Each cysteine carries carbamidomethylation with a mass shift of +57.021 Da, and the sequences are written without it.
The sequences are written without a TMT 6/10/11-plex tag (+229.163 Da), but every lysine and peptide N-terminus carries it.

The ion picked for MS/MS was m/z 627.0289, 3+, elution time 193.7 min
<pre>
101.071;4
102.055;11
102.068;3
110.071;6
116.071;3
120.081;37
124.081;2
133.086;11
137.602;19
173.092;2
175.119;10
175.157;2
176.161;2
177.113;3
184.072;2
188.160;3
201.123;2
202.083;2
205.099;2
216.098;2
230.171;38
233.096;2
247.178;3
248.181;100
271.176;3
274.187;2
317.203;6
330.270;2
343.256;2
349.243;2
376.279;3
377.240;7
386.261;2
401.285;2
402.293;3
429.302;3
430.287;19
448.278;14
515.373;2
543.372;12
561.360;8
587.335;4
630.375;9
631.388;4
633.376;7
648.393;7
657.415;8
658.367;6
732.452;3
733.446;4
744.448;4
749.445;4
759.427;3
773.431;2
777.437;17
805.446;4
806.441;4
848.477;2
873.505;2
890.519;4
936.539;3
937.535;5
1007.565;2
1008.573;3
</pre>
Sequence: SLINSQAGFVTMILR, 0.99
PTMs: only the fixed ones | Formula: C81[13C]4H144N21[15N]O23S | Mass error: +2.6 ppm | Explained intensity: 34% | Backbone bonds with an ion: 11 of 14 | Organism: Mus musculus | Measured neutral mass: 1878.065 Da | Order not fixed by the main ion series: G8-F9, T11-M12
Peak labels: 101.071 immonium Q | 120.081 immonium F | 175.119 y1 | 230.171 tag ion | 271.176 y2-NH3 | 317.203 b1 | 401.285 y3 | 402.293 a2 | 430.287 b2 | 515.373 a3 | 543.372 b3 | 633.376 y5 | 657.415 b4 | 732.452 y6 | 744.448 b5 | 773.431 y14-NH3++ | 936.539 y8 | 1007.565 y9

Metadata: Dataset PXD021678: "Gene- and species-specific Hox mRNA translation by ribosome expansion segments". organism=Mus musculus. Experimental condition: strain: C3H/10T1/2; material: cell lysate; extract: 4xS1m aptamer RNA pulldown, RNase A eluate. The enzyme used for digestion was trypsin. Setup: LTQ Orbitrap Elite, HCD.